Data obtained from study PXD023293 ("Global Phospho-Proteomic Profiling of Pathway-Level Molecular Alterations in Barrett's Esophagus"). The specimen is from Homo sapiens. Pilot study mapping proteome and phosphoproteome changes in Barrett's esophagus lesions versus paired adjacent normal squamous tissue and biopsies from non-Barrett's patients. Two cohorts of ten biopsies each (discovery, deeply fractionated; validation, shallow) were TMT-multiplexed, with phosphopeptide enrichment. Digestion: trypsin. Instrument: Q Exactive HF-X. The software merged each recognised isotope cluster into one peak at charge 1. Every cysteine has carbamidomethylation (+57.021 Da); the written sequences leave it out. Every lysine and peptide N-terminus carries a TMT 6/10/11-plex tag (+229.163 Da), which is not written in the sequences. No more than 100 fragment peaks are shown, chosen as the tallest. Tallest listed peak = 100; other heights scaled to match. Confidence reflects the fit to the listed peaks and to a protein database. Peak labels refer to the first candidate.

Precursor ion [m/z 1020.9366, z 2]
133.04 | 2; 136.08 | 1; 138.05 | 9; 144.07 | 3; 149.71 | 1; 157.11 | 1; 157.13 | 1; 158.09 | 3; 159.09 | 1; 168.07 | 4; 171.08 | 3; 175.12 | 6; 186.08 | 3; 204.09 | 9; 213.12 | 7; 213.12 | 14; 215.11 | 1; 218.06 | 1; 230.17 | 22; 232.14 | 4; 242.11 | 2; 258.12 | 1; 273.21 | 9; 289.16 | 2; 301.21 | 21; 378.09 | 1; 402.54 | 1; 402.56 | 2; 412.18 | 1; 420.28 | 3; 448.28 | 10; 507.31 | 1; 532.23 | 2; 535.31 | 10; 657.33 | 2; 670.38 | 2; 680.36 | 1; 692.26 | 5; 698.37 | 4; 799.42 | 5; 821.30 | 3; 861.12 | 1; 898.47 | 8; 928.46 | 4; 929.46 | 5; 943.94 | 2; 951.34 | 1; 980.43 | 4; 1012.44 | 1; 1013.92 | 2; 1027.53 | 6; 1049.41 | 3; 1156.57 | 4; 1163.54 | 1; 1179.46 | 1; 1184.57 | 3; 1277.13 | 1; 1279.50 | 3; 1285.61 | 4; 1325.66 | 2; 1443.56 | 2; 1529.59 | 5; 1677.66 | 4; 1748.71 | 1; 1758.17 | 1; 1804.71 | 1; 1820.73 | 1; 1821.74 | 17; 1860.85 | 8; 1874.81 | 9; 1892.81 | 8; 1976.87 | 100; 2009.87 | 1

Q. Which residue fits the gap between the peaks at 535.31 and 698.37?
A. The spacing of 163.06 matches tyrosine (Y), whose residue mass is 163.06.

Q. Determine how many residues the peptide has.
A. Its length is 15 residues.

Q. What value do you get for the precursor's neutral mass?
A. Applying (m/z − 1.00728) × 2 yields 2039.859 Da.

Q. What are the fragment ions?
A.
175.12	y1
232.14	y2
301.21	b1
448.28	b2
535.31	b3
698.37	b4
799.42	b5
928.46	b6
1027.53	b7
1156.57	b8
1285.61	b9
157.11	y1-H2O
158.09	y1-NH3
215.11	y2-NH3
532.23	y5-CH4SO
692.26	y6-CH4SO
821.30	y7-CH4SO
1049.41	y9-CH4SO
1279.50	y11-CH4SO
1529.59	y13-CH4SO
680.36	b4-H2O
273.21	a1
420.28	a2
507.31	a3
670.38	a4
378.09	internal CGC
133.04	imm(C(cam))
136.08	imm(Y)
230.17	cleaved tag
929.46	b6 M+1

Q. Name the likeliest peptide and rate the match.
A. AFSYTEVEECGCM[+15.9949]GR, 99%